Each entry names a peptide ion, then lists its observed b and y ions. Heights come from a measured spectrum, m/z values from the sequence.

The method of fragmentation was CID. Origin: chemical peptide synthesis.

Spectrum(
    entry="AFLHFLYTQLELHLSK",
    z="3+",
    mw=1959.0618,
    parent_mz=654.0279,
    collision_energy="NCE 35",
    peaks={
    219.113: (8, "b2+"),
    234.145: (10, "y2+"),
    235.132: (2, "b4++"),
    299.190: (5, "y5++"),
    332.197: (5, "b3+"),
    347.229: (11, "y3+"),
    363.711: (4, "y6++"),
    420.253: (12, "y7++"),
    446.739: (2, "b7++"),
    469.256: (10, "b4+"),
    484.288: (29, "y4+"),
    497.263: (15, "b8++"),
    534.806: (19, "y9++"),
    561.293: (18, "b9++"),
    597.372: (39, "y5+"),
    616.324: (88, "b5+"),
    617.835: (27, "b10++"),
    672.880: (15, "y11++"),
    682.356: (9, "b11++"),
    726.414: (56, "y6+"),
    729.408: (26, "b6+"),
    738.898: (9, "b12++"),
    746.414: (46, "y12++"),
    807.427: (21, "b13++"),
    814.943: (100, "y13++"),
    839.499: (58, "y7+"),
    863.969: (26, "b14++"),
    871.485: (70, "y14++"),
    892.472: (31, "b7+"),
    907.485: (22, "b15++"),
    967.557: (12, "y8+"),
    993.519: (9, "b8+"),
    1068.605: (5, "y9+"),
    1121.578: (15, "b9+"),
    1231.668: (2, "y10+"),
    1234.662: (2, "b10+"),
    1363.704: (2, "b11+"),
    1476.789: (1, "b12+")
}
)